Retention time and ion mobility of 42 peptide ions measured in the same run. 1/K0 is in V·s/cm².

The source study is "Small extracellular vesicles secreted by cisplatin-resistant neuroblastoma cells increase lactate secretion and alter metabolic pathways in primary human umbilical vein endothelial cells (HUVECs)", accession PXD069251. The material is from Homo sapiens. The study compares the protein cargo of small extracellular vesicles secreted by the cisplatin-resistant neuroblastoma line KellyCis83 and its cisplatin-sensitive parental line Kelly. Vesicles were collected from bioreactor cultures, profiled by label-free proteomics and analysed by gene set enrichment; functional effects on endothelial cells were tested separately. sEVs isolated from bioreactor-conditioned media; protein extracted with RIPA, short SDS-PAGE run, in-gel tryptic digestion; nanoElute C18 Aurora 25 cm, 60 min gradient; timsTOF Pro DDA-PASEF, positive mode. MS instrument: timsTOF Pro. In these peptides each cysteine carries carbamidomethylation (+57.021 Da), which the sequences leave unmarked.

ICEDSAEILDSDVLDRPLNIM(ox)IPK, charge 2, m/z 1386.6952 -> 1/K0 1.403, RT 48.4 min
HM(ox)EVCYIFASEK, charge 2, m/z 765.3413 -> 1/K0 1.025, RT 24.3 min
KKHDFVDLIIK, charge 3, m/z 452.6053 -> 1/K0 0.754, RT 25.2 min
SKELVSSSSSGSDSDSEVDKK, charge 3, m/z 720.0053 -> 1/K0 0.960, RT 9.7 min
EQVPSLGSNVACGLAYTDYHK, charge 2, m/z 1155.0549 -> 1/K0 1.242, RT 34.1 min
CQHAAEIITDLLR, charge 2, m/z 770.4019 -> 1/K0 1.037, RT 39.4 min
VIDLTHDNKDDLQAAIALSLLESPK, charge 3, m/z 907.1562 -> 1/K0 1.164, RT 48.8 min
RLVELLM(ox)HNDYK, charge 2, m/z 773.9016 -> 1/K0 1.047, RT 21.1 min
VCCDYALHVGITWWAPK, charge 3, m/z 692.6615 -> 1/K0 0.863, RT 44.5 min
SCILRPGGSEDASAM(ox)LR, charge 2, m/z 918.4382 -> 1/K0 1.116, RT 20.7 min
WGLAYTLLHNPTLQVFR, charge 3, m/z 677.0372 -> 1/K0 0.866, RT 51.7 min
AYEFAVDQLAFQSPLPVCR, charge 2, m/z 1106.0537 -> 1/K0 1.243, RT 50.8 min
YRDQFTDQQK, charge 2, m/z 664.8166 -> 1/K0 0.930, RT 10.4 min
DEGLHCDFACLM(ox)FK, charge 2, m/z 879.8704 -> 1/K0 1.084, RT 36.4 min
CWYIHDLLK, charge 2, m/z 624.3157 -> 1/K0 0.926, RT 35.6 min
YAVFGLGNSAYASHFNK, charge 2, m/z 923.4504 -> 1/K0 1.198, RT 33.1 min
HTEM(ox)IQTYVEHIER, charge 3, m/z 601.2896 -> 1/K0 0.856, RT 22.9 min
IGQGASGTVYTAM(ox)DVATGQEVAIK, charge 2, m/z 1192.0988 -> 1/K0 1.234, RT 32.4 min
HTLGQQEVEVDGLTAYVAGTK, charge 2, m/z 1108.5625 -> 1/K0 1.215, RT 35.3 min
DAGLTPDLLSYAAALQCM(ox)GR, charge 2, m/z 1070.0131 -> 1/K0 1.201, RT 52.9 min
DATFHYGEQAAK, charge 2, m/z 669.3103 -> 1/K0 0.962, RT 14.4 min
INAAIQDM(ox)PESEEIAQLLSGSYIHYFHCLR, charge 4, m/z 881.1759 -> 1/K0 1.036, RT 54.4 min
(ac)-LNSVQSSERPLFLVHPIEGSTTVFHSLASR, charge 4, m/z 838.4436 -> 1/K0 1.082, RT 43.8 min
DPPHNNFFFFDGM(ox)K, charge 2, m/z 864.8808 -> 1/K0 1.079, RT 38.8 min
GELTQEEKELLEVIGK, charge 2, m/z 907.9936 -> 1/K0 1.201, RT 45.2 min
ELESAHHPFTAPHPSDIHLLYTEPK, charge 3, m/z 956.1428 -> 1/K0 1.048, RT 29.1 min
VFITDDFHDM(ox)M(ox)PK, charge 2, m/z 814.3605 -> 1/K0 1.082, RT 26.8 min
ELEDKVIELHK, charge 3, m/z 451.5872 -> 1/K0 0.738, RT 19.5 min
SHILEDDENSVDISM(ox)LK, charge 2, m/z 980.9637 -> 1/K0 1.149, RT 29.5 min
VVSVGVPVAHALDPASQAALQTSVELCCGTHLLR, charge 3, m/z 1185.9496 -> 1/K0 1.378, RT 47.7 min
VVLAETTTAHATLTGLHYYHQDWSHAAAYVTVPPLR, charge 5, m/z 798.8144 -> 1/K0 1.052, RT 41.2 min
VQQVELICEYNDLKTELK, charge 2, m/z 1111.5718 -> 1/K0 1.339, RT 40.5 min
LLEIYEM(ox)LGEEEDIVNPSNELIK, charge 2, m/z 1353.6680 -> 1/K0 1.341, RT 53.0 min
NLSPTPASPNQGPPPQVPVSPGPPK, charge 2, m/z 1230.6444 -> 1/K0 1.257, RT 29.1 min
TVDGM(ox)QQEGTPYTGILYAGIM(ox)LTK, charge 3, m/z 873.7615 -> 1/K0 1.091, RT 48.9 min
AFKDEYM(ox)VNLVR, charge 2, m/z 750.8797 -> 1/K0 1.020, RT 26.1 min
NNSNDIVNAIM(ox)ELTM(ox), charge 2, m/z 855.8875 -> 1/K0 1.063, RT 55.1 min
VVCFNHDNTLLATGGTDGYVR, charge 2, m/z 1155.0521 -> 1/K0 1.232, RT 31.7 min
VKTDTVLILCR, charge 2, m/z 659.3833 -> 1/K0 0.965, RT 26.0 min
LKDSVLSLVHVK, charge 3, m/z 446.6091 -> 1/K0 0.798, RT 28.0 min
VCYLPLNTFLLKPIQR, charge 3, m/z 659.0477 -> 1/K0 0.964, RT 48.7 min
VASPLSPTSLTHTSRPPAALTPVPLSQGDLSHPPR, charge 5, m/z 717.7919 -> 1/K0 1.025, RT 36.2 min